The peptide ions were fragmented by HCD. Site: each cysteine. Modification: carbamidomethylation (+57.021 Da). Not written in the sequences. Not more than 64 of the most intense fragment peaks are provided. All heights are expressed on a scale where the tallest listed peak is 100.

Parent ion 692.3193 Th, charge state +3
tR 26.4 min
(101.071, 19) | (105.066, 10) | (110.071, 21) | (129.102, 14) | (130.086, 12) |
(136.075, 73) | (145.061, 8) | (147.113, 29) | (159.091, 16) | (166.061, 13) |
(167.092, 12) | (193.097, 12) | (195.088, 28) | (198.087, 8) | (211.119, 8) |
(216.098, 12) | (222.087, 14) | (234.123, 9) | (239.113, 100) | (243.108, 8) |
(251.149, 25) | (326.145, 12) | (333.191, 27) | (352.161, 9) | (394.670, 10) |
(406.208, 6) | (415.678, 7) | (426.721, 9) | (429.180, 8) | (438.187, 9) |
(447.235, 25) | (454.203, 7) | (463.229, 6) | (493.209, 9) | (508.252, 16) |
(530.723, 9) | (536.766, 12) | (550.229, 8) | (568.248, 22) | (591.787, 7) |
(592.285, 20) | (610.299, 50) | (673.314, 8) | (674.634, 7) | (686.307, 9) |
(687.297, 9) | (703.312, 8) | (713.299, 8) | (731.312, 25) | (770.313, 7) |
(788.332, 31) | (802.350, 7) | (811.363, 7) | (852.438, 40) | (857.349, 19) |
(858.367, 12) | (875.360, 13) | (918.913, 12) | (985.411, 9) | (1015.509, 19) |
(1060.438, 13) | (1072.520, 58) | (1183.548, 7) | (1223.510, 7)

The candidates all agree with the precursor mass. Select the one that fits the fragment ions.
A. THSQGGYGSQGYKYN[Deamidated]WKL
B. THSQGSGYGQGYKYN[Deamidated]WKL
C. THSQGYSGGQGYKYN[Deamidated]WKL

It's A: THSQGGYGSQGYKYN[Deamidated]WKL.

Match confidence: probable
Assigned peaks: 101.07 imm. Q | 110.07 imm. H | 136.08 imm. Y | 145.06 int. GS | 159.09 imm. W | 198.09 int. SQ-H2O | 211.12 a2 | 216.10 int. SQ | 239.11 b2 | 243.11 int. QGG | 326.15 b3 | 394.67 b8++ | 429.18 b9-H2O++ | 438.19 b9++ | 454.20 b4 | 493.21 b5-H2O | 530.72 b11++ | 550.23 b6-H2O | 568.25 b6 | 592.29 y9-NH3++ | 703.31 a7 | 713.30 b7-H2O | 731.31 b7 | 770.31 b8-H2O | 788.33 b8 | 857.35 b9-H2O | 875.36 b9 | 918.91 y16++ | 985.41 b10-H2O | 1015.51 y7 | 1060.44 b11 | 1223.51 b12